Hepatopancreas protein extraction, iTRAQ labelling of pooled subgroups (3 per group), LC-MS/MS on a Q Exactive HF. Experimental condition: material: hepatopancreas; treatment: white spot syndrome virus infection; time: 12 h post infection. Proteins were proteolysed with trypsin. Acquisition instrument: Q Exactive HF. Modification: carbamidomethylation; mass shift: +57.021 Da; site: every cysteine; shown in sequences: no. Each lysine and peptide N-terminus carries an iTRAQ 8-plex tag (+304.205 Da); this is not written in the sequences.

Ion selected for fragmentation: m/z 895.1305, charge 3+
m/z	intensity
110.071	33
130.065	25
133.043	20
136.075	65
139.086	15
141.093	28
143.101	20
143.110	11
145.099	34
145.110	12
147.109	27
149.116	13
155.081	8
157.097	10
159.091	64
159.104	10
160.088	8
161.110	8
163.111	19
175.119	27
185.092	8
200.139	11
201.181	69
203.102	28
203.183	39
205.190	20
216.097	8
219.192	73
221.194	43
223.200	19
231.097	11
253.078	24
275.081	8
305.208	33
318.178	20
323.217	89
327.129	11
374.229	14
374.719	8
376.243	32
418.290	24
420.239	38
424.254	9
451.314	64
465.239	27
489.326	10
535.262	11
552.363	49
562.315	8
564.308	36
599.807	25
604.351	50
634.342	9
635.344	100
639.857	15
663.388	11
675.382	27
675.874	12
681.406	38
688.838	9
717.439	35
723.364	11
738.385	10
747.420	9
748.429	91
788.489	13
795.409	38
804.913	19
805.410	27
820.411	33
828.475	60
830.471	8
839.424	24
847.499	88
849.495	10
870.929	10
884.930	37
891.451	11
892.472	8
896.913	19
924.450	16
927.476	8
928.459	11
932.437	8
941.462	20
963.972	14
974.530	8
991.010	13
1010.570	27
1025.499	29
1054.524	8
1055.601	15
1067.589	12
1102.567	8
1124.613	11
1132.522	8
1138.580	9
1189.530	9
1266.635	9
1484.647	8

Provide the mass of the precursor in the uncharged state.
2682.370 Da, from (m/z − 1.00728) × 3.

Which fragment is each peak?
* 451.314 = y1
* 552.363 = y2
* 681.406 = y3
* 828.475 = y4
* 1055.601 = y6
* 465.239 = b1
* 564.308 = b2
* 635.344 = b3
* 748.429 = b4
* 847.499 = b5
* 1010.570 = b6
* 1067.589 = b7
* 1124.613 = b8
* 663.388 = y3-H2O
* 634.342 = y8-H2O²⁺
* 1266.635 = b9-H2O
* 216.097 = internal GGT
* 275.081 = internal GGC
* 133.043 = immonium C(cam)
* 136.075 = immonium Y

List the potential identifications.
CVAIVYGGCGGTENLFETK (near certain)

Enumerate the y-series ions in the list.
y1, y2, y3, y4 and y6.

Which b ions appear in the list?
b1, b2, b3, b4, b5, b6, b7 and b8.